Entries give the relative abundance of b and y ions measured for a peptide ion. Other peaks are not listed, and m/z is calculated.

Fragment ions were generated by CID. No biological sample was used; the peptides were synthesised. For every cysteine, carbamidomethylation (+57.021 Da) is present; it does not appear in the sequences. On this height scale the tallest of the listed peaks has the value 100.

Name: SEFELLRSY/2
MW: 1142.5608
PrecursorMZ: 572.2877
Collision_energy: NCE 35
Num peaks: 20
182.081 15 y1
217.082 25 b2
269.113 59 y2
326.195 1 y5²⁺
364.150 15 b3
425.214 91 y3
438.235 12 b7²⁺
464.250 41 y7²⁺
481.751 26 b8²⁺
493.193 22 b4
528.772 2 y8²⁺
538.298 71 y4
606.277 30 b5
651.382 46 y5
719.361 45 b6
780.425 32 y6
875.462 100 b7
927.493 70 y7
962.494 34 b8
1056.536 1 y8

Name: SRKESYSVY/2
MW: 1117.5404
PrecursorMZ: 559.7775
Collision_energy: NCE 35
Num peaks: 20
182.081 8 y1
244.140 3 b2
251.143 4 b4²⁺
281.150 5 y2
294.659 1 b5²⁺
368.182 1 y3
372.235 4 b3
376.190 7 b6²⁺
419.706 6 b7²⁺
469.241 100 b8²⁺
501.278 8 b4
516.261 1 y8²⁺
531.245 4 y4
588.310 4 b5
618.277 1 y5
747.320 1 y6
751.373 14 b6
838.405 7 b7
875.415 1 y7
937.474 12 b8

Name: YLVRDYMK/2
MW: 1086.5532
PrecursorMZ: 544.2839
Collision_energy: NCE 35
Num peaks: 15
277.155 9 b2
278.153 9 y2
324.179 1 b5²⁺
376.223 3 b3
406.210 5 y6²⁺
441.217 66 y3
462.752 7 y7²⁺
532.324 9 b4
556.244 4 y4
647.351 100 b5
712.345 12 y5
810.414 24 b6
811.413 43 y6
924.497 8 y7
941.455 88 b7

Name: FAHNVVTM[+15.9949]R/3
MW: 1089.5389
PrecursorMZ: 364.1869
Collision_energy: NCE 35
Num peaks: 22
161.581 1 y2²⁺
175.119 2 y1
212.105 5 y3²⁺
219.113 2 b2
235.611 1 b4²⁺
261.639 6 y4²⁺
311.173 1 y5²⁺
322.154 4 y2
334.679 31 b6²⁺
356.172 3 b3
368.195 1 y6²⁺
385.203 2 b7²⁺
423.202 100 y3
436.724 4 y7²⁺
470.215 3 b4
472.243 8 y8²⁺
522.270 23 y4
569.283 21 b5
621.339 1 y5
668.352 2 b6
735.382 1 y6
769.399 1 b7